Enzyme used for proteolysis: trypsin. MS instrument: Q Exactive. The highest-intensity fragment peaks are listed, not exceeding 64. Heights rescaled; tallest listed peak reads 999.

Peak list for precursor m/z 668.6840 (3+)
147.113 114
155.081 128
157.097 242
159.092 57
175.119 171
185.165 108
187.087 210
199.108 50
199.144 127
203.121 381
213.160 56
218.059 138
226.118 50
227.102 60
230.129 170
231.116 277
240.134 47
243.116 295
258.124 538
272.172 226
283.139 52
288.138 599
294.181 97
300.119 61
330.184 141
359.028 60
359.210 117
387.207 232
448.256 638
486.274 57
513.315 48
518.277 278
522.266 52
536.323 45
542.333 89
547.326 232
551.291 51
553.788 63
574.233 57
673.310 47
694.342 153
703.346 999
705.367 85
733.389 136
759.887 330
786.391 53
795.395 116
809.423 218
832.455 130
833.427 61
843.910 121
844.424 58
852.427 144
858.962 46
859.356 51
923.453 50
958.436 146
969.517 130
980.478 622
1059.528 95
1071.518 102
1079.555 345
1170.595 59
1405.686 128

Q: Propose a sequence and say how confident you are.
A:
1) GVMVVLPSDHHVADVPGFK (confidence 99%)

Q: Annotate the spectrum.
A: 147.11 = y1, 155.08 = int. PG, 157.10 = b2, 185.17 = int. VL-CO, 199.14 = int. VV, 203.12 = int. VM-CO, 213.16 = int. VL, 231.12 = int. VM, 288.14 = b3, 294.18 = y2, 300.12 = int. PSD, 330.18 = int. VMV, 359.21 = a4, 387.21 = b4, 448.26 = y4, 486.27 = b5, 547.33 = y5, 553.79 = y10²⁺, 574.23 = int. PSDHH, 673.31 = int. PSDHHV, 694.34 = y13-H2O²⁺, 703.35 = y13²⁺, 733.39 = y7, 759.89 = y14²⁺, 809.42 = y15²⁺, 832.46 = y8, 858.96 = y16²⁺, 969.52 = y9, 1405.69 = y13

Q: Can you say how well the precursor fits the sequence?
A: By calculation the m/z is 668.6839, which means an error of +0.2 ppm.